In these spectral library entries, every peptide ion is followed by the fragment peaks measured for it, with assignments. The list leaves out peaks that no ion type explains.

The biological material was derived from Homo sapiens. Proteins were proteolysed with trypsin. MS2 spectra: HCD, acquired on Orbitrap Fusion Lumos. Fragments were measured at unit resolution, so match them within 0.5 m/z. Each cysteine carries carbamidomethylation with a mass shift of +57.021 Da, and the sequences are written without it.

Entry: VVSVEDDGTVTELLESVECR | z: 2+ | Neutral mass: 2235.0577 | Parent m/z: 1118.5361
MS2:
171.02 47 a2
199.12 40 b2
268.14 65 b3-H2O
286.14 60 b3
335.12 41 y2
464.17 36 y3
650.19 82 y5
651.25 27 y5 isotope
744.30 27 b7
779.26 80 y6
892.36 45 y7
893.53 27 y7 isotope
1005.46 73 y8
1006.47 28 y8 isotope
1109.51 27 precursor-H2O++
1134.60 48 y9
1235.50 100 y10
1236.52 88 y10 isotope
1334.71 55 y11
1335.61 31 y11 isotope
END
Estimated probability: 0.99